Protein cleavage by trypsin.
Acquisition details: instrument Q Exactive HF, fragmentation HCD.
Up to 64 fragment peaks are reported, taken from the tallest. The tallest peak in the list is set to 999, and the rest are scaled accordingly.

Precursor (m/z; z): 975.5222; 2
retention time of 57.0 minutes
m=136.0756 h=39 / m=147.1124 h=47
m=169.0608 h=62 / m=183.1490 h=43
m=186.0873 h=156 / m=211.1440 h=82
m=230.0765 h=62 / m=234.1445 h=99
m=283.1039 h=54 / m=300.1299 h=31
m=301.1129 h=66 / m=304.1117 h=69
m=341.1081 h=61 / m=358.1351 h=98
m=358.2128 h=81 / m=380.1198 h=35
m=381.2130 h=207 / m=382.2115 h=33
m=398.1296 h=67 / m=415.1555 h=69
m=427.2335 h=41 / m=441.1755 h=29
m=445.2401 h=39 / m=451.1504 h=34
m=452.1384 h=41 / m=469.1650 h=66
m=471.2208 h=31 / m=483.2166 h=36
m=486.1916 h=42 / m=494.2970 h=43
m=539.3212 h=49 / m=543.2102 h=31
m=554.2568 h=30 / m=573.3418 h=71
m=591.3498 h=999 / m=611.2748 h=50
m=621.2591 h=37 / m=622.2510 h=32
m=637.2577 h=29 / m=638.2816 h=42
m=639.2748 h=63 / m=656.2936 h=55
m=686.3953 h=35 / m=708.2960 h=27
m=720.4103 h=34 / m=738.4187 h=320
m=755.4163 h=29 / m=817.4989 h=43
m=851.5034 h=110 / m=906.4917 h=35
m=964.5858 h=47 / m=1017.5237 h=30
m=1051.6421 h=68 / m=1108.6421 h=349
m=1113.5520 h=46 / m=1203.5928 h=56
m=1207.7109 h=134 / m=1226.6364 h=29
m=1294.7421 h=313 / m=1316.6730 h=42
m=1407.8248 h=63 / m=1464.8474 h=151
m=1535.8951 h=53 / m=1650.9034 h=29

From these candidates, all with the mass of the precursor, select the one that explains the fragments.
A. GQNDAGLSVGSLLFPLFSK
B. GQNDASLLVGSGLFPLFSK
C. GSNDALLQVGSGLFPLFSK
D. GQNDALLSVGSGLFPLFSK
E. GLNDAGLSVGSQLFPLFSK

Candidate A. Matched b and y ions by option: 21 for A, 14 for B, 7 for C, 14 for D and 8 for E.

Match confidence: 99%
Assignments: y5 at 591.3498 | y10 at 1108.6421 | y6 at 738.4187 | y12 at 1294.7421 | y3 at 381.2130 | b2 at 186.0873 | y14 at 1464.8474 | y11 at 1207.7109 | y7 at 851.5034 | y2 at 234.1445 | int QND at 358.1351 | int PL at 211.1440 | int LFP at 358.2128 | y5-H2O at 573.3418 | b4 at 415.1555 | b4-NH3 at 398.1296 | int NDA at 301.1129 | b5-NH3 at 469.1650 | b7-NH3 at 639.2748 | y13 at 1407.8248 | int ND at 230.0765 | b2-NH3 at 169.0608 | b7 at 656.2936 | b3-NH3 at 283.1039 | y15 at 1535.8951 | y8 at 964.5858 | y1 at 147.1124 | y4 at 494.2970 | int PL-CO at 183.1490 | b7-H2O at 638.2816 | b5 at 486.1916 | y6-H2O at 720.4103 | b6 at 543.2102 | b3 at 300.1299 | y16 at 1650.9034